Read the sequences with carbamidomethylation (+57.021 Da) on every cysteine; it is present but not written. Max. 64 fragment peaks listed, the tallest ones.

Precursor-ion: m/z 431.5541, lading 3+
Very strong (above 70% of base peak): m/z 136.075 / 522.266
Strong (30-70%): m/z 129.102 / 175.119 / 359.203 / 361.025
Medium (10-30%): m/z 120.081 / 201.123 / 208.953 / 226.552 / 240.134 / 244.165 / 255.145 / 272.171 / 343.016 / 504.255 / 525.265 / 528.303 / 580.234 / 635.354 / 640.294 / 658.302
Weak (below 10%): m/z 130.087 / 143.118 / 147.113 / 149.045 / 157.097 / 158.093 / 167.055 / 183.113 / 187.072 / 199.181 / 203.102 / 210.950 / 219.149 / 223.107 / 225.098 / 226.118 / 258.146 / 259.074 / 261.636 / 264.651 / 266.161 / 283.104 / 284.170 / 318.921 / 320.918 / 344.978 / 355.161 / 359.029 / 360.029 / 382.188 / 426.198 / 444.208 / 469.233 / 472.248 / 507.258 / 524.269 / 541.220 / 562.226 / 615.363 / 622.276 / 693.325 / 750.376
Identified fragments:
  136.08 imm. Y
  158.09 y1-17
  175.12 y1
  187.07 int. GE
  240.13 b2-18
  255.15 y2-17
  258.15 b2
  261.64 y4(2+)
  272.17 y2
  359.20 y3
  426.20 b4-18
  444.21 b4
  504.26 y4-18
  522.27 y4
  525.27 b5-18
  635.35 y5
  640.29 b6-18
  658.30 b6
  750.38 y6
Top hit: EKGEVDIYSPR - high
PTMs: none; Formula: C56H89N15O20; Theoretical neutral mass: 1291.6408 Da; Error: -0.3 ppm; Backbone bonds with an ion: 8 of 10; Taxon: Fervidobacterium pennivorans; Observed mass: 1291.640 Da; Order not shown by the fragments: E1-K2, G3-E4

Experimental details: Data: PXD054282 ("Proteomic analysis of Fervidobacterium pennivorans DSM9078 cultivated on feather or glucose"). The origin of the sample is Fervidobacterium pennivorans DSM 9078. Sample conditions: strain: DSM 9078; genome: CP003260. The digestion used trypsin. Recorded on Orbitrap Exploris 480.